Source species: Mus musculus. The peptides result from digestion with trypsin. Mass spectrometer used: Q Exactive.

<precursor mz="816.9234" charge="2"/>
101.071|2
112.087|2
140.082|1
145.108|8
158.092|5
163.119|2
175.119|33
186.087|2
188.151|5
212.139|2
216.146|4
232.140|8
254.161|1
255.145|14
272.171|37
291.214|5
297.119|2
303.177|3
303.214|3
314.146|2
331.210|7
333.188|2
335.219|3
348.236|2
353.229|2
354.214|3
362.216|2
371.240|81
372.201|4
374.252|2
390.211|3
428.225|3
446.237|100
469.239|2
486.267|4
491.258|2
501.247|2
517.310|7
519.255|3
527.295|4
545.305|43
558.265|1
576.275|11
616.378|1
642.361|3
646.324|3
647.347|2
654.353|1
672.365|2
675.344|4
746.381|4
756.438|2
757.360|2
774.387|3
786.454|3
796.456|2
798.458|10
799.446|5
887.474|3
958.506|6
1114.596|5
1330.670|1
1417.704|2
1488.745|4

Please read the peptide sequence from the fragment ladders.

The precursor ion at m/z 816.9234 carries charge 2+, so its neutral mass is 1631.832 Da.

y ladder, starting at 19.018 for water plus a proton, read from the C-terminus:
y1 175.119: +156.101 = R
y3 333.188: +158.069 = possibly A + S, or G + T (order not shown)
y? 646.324: +313.136 = unidentified residues
y? 774.387: +128.063 = Q
y? 887.474: +113.087 = L/I
y? 958.506: +71.032 = A
y? 1114.596: +156.090 = possibly R, or G + V (order not shown)
y? 1330.670: +216.074 = possibly D + T, or E + S (order not shown)
y? 1417.704: +87.034 = S
Last y -> MH+ (whole peptide): 215.14 = A with the terminal +144.10

We read the b series from the N-terminus, starting from a proton (1.007):
b1 216.146: +215.139 = A with the terminal +144.10
b2 303.177: +87.031 = S
b3 390.211: +87.034 = S
b4 519.255: +129.044 = E
b5 576.275: +57.020 = G
b6 675.344: +99.069 = V
b7 746.381: +71.037 = A

Putting the steps together: [iTRAQ4plex]-ASSEGVALQ[gap 313.136][gap 158.069]R. This is not a full sequence. Any L could be I.

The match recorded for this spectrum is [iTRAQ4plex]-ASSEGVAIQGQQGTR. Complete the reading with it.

313.136 Da is GQQ, whose residues add up to 313.139.
158.069 Da is GT, whose residues add up to 158.069.
The whole peptide comes to 1631.835 Da, against 1631.832 measured.

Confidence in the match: near certain
Fragment annotation:
175.119	y1
333.188	y3
646.324	y6
774.387	y7
887.474	y8
958.506	y9
1114.596	y11
1330.670	y13
1417.704	y14
216.146	b1
303.177	b2
390.211	b3
519.255	b4
576.275	b5
675.344	b6
746.381	b7
158.092	y1-NH3
757.360	y7-NH3
372.201	b3-H2O
501.247	b4-H2O
558.265	b5-H2O
188.151	a1
362.216	a3
491.258	a4
647.347	a6
314.146	QGQ internal
101.071	imm(Q)
112.087	imm(R-NH3)
145.108	tag ion